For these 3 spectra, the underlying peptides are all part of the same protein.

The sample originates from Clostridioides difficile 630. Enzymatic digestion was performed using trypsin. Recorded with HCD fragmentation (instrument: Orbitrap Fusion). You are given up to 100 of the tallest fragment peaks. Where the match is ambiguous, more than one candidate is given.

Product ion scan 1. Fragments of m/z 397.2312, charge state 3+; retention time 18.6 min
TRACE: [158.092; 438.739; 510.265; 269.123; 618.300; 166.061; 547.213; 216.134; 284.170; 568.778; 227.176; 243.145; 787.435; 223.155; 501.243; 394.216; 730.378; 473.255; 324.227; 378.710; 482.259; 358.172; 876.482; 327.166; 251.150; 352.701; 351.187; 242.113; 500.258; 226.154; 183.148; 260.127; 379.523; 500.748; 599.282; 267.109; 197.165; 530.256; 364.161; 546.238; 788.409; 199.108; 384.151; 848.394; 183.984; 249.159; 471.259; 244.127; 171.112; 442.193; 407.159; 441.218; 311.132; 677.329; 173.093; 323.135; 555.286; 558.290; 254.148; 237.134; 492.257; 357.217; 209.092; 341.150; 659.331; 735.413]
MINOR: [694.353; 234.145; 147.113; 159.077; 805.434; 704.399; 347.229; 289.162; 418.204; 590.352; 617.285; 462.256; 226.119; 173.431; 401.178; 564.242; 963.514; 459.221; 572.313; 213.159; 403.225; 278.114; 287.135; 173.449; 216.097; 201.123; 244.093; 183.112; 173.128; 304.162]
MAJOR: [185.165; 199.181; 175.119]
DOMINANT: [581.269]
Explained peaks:
199.18  a2
234.15  y2
147.11  y1
704.40  y6
347.23  y3
590.35  y5
462.26  y4
963.51  y9
459.22  int(TNKD)
403.23  y7 2+
287.14  int(ATN)
438.74  y8 2+
269.12  int(ATN-H2O)
216.13  y2-H2O
227.18  b2
787.44  y7-H2O
394.22  y7-H2O 2+
473.26  y9-H2O 2+
482.26  y9 2+
358.17  int(NKD)
876.48  y8
352.70  y6 2+
788.41  y7-NH3
471.26  int(NKDL)
357.22  int(KDL)
Top hit: IISATNKDLSK
Reliability: 99%

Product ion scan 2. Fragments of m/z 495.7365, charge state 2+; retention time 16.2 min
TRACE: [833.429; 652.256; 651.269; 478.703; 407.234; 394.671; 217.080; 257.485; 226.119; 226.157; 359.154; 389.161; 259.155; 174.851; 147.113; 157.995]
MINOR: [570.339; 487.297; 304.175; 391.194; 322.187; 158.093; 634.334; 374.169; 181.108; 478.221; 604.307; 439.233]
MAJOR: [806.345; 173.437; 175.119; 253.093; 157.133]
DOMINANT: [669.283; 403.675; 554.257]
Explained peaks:
669.28  y5
403.68  y6 2+
554.26  y4
806.35  y6
175.12  y1
253.09  int(HD)
157.13  a2
304.18  b3-H2O
391.19  y3
322.19  b3
158.09  y1-NH3
374.17  y3-NH3
652.26  y5-NH3
651.27  y5-H2O
394.67  y6-H2O 2+
217.08  int(SE)
Top hit: AIHDYSER
Reliability: 99%

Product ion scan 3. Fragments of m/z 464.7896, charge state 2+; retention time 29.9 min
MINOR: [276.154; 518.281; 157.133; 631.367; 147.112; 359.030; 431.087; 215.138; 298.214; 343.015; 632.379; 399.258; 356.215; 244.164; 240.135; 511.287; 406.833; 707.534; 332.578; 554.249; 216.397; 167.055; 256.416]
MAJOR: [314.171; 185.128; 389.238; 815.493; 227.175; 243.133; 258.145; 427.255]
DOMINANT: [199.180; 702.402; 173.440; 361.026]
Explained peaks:
199.18  a2
702.40  y6
314.17  int(ALE)
185.13  int(LA)
389.24  y3
815.49  y7
227.18  b2
243.13  int(LE)
258.15  y2-H2O
427.26  int(LALE)
276.15  y2
518.28  y4
157.13  int(LA-CO)
631.37  y5
147.11  y1
215.14  int(LE-CO)
298.21  b3
356.22  int(LEL)
Top hit: ILALELEK
Reliability: 99%

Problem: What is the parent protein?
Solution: Transcriptional regulator, sigma-54-dependent (prdR, Q17ZY8).

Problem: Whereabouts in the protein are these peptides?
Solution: ILALELEK (243-250), AIHDYSER (313-320), IISATNKDLSK (409-419).

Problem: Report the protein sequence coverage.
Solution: 27/586 residues (5%).